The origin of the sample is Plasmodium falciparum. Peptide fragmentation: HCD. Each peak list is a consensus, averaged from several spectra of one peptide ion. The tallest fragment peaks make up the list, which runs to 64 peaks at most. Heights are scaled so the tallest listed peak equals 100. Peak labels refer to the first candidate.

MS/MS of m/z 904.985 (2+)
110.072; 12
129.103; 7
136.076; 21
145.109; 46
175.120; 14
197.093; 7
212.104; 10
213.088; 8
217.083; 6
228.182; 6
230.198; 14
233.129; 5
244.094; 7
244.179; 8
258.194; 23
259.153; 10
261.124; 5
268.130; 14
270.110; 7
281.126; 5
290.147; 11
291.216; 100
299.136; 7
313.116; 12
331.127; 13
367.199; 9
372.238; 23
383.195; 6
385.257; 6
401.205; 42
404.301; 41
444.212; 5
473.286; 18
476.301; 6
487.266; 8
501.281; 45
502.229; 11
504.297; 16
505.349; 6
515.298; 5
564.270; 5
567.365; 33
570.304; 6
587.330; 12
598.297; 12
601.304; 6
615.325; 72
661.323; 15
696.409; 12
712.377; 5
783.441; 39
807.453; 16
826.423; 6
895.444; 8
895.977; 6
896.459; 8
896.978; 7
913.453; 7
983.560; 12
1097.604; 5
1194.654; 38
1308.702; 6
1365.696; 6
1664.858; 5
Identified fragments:
291.216  y(1) +K(itraq4)
404.301  y(2) +I
567.365  y(3) +Y
696.409  y(4) +E
783.441  y(5) +S
983.560  y(7) +SI
1097.604  y(8) +N
1194.654  y(9) +P
1308.702  y(10) +N
258.194  b(1) +(itraq4)-L
372.238  b(2) +N
501.281  b(3) +E
615.325  b(4) +N
712.377  b(5) +P
826.423  b(6) +N
913.453  b(7) +S
598.297  b(4)-17
895.444  b(7)-18
230.198  a(1)
473.286  a(3)
587.330  a(4)
895.977  p-18^2
212.104  int. NP
217.083  int. SE
244.094  int. NE
281.126  int. PNS-18
299.136  int. PNS
136.076  immonium Y
145.109  intact tag
896.459  b(7)-18+i
Top candidate: (itraq4)-LNENPNSISEYIK(itraq4)
How sure: 0.99
Mods: an iTRAQ 4-plex tag on the N-terminus and an iTRAQ 4-plex tag on K13; Monoisotopic mass: 1807.9560 Da; Share of listed intensity explained: 66%; Bond coverage: 12 of 12; Source protein: Hsp70-Hsp90 organising protein (HOP, Q8ILC1); Organism: Plasmodium falciparum; Order not shown by the fragments: none